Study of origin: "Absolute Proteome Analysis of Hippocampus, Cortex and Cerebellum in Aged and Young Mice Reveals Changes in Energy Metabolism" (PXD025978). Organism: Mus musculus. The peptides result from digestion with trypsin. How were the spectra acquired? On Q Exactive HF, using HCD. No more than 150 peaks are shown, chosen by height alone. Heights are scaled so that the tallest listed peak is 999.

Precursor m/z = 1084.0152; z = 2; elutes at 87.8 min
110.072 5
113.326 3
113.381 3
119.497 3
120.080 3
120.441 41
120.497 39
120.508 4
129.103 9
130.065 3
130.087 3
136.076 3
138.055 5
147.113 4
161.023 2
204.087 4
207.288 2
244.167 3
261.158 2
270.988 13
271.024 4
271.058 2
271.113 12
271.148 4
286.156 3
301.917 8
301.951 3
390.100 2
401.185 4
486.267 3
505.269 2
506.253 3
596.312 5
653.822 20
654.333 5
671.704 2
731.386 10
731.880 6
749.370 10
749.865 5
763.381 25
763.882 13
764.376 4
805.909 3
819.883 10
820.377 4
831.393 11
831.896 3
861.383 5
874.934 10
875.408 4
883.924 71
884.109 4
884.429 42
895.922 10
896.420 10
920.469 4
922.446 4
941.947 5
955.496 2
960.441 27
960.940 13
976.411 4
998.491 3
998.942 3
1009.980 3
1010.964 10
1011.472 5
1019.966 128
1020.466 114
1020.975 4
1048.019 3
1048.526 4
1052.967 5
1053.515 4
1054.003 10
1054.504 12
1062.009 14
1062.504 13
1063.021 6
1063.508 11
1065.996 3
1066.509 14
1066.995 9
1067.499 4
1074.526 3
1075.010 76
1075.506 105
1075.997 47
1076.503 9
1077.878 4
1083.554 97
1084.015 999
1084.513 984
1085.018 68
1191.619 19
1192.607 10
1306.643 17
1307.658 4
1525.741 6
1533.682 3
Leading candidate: WVDLTMDDIRRMEEETK [high, 99%]
Matched intensity: 75%; Bonds covered: 9 of 16; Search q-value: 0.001; Protein's organism: Mus musculus; Neutral mass: 2166.016 Da; Order not fixed by the main ion series: W1-V2, L4-D7, I9-R10, R11-E13
Identified fragments: 147.113 y1 +K, 506.253 y4 +EET, 922.446 y7 +RME, 1191.619 y9 +IR, 596.312 y9++, 1306.643 y10 +D, 653.822 y10++, 883.924 y14++, 286.156 b2 +WV, 401.185 b3 +D, 861.383 b7, 976.411 b8 +D, 831.393 b13++, 895.922 b14++ +E, 960.441 b15++ +E, 1010.964 b16++ +T, 129.103 y1-H2O, 130.087 y1-NH3, 874.934 y14-H2O++, 875.408 y14-NH3++, 1075.010 p-H2O++, 1084.015 p++, 831.896 b13++ 13C, 884.429 y14++ 13C, 896.420 b14++ 13C, 960.940 b15++ 13C, 1011.472 b16++ 13C, 1075.506 p-H2O++ 13C, 1084.513 p++ 13C, 1085.018 p++ 13C2